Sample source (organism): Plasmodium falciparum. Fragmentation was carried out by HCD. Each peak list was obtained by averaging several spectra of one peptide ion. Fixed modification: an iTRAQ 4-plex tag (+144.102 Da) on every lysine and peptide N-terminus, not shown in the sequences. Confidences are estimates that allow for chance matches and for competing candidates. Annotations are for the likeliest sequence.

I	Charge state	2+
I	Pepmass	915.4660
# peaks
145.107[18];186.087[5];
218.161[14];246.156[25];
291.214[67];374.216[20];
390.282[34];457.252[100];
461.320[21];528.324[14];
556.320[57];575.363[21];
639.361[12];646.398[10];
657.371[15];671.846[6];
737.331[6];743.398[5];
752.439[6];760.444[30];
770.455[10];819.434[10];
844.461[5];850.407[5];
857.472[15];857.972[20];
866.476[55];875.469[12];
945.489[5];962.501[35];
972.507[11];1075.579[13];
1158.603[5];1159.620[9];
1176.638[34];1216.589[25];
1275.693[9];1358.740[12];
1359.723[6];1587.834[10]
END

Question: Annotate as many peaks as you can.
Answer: {"intact tag": 145.107, "int(NA)": 186.087, "a1+": 218.161, "b1+": 246.156, "y1+": 291.214, "b2+": 374.216, "y2+": 390.282, "b3-H3PO4+": 457.252, "y3+": 461.320, "b4-H3PO4+": 556.320, "y4+": 575.363, "y5+": 646.398, "b5-H3PO4+": 657.371, "b5-H2O+": 737.331, "y6+": 760.444, "b6-H3PO4+": 770.455, "precursor-H3PO4++": 866.476, "y7+": 875.469, "y8+": 962.501, "b8-H3PO4+": 972.507, "y9+": 1075.579, "y10+": 1176.638, "y11+": 1275.693, "y12-H3PO4+": 1358.740, "y12-H3PO4+ M+1": 1359.723}

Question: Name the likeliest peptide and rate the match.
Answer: TQT[Phospho]VTISDNANAVK
Probability correct: 0.99

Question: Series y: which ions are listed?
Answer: y1, y2, y3, y4, y5, y6, y7, y8, y9, y10 and y11.

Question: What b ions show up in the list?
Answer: b1 and b2.

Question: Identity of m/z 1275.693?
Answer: The peak at m/z 1275.693 is the ion y11+, which here means the last 11 residues (VTISDNANAVK), charge 1+.